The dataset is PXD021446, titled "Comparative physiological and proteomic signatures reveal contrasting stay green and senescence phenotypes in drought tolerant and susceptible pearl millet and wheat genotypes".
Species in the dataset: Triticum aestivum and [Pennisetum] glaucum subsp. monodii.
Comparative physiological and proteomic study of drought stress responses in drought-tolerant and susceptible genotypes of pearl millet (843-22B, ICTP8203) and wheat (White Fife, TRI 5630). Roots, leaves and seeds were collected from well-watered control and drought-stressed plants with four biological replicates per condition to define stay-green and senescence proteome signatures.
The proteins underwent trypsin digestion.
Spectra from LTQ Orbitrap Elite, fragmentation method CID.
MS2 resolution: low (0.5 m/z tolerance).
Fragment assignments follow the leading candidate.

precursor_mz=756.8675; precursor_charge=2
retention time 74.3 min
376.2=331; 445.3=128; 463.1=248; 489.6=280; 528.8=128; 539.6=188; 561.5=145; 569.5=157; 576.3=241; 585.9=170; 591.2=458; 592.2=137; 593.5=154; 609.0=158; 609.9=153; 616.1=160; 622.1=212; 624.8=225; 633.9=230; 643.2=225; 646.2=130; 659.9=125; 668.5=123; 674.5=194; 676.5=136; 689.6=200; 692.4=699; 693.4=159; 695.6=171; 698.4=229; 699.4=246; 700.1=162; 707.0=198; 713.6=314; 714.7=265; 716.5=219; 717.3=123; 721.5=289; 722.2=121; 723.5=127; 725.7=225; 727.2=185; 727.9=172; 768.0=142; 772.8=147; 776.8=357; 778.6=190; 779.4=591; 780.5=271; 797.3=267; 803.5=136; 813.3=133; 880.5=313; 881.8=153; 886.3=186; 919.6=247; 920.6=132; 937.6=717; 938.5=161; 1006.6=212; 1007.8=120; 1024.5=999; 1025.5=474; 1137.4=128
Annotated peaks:
1024.5 → y_11
937.6 → y_10
692.4 → y_7
779.4 → y_8
1025.5 → y_11 isotope
591.2 → y_6
376.2 → y_3 or b_3
880.5 → y_9
780.5 → y_8 isotope
463.1 → y_4
576.3 → b_5
716.5 → b_7-H2O
938.5 → y_10 isotope
693.4 → y_7 isotope
569.5 → y_12++
592.2 → y_6 isotope
803.5 → b_8-H2O
445.3 → y_4-H2O
717.3 → b_7-H2O isotope
Suggested sequence: LDFLSGTSTGASNSR, probability 0.99
Elemental formula: C62H101N19O25; Error: -0.8 ppm; Bonds covered: 8 of 14; Order not shown by the fragments: L1-F3, G10-A11, S12-R15